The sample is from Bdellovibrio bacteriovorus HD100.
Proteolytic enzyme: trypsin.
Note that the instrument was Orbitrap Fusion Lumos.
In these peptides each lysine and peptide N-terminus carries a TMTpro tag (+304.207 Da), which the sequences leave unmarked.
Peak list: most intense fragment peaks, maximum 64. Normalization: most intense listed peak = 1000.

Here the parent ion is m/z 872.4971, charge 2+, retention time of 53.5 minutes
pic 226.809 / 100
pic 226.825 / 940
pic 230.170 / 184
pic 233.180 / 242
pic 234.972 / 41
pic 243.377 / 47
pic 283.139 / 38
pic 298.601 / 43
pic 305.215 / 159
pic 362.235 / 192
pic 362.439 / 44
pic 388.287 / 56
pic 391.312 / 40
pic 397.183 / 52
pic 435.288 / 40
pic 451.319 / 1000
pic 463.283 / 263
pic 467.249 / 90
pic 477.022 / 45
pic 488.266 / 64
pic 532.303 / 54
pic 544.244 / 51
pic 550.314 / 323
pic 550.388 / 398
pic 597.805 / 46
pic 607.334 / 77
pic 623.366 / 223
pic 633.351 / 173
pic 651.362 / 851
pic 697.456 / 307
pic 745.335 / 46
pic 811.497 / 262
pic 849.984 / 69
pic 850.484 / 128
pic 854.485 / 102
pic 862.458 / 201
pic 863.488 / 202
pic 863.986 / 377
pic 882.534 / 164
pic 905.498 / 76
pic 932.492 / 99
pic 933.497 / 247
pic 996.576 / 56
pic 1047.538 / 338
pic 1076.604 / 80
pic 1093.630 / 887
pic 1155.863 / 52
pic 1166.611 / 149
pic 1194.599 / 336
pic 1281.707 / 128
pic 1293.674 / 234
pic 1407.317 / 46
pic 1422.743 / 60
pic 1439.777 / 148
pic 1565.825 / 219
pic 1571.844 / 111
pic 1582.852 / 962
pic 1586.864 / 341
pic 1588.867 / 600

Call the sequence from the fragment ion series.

Neutral precursor mass: 1742.980 Da, from m/z 872.4971 at charge 2+.

Beginning at water plus a proton (19.018), read the y ions from the C-terminus:
y1 451.319: +432.301 = K(+304.21)
y2 550.388: +99.069 = V
y3 697.456: +147.068 = F
y4 811.497: +114.041 = N
y5 882.534: +71.037 = A
y6 996.576: +114.042 = N
y7 1093.630: +97.054 = P
y9 1281.707: +188.077 = a gap that may be G + M, or S + T (this step gives no order)
MH+ exceeds the last y ion by 462.28, corresponding to a gap that may be A + S, or G + T, after taking off the terminal +304.21 (this step gives no order)

b ions, from the N-terminus, starting at a proton (1.007):
b1 362.235: +361.228 = G with the terminal +304.21
b2 463.283: +101.048 = T
b3 550.314: +87.031 = S
b4 651.362: +101.048 = T
b6 862.458: +211.096 = a gap that may be N + P (this step gives no order)
b7 933.497: +71.039 = A
b8 1047.538: +114.041 = N
b9 1194.599: +147.061 = F
b10 1293.674: +99.075 = V
(MH+ - H2O) less the final b ion: 432.30 = K(+304.21)

The matched peptide is GTSTPNANFVK, calculated mass 1742.981 Da.

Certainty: 99%
Peaks accounted for: 451.32 y1, 550.39 y2, 697.46 y3, 811.50 y4, 882.53 y5, 996.58 y6, 1093.63 y7, 1281.71 y9, 362.24 b1, 463.28 b2, 550.31 b3, 651.36 b4, 862.46 b6, 933.50 b7, 1047.54 b8, 1194.60 b9, 1293.67 b10, 1076.60 y7-17, 532.30 b3-18, 633.35 b4-18, 435.29 a2, 623.37 a4, 905.50 a7, 1166.61 a9, 863.49 precursor-18(2+), 863.99 precursor-17(2+), 283.14 int. PNA, 397.18 int. PNAN, 305.22 intact tag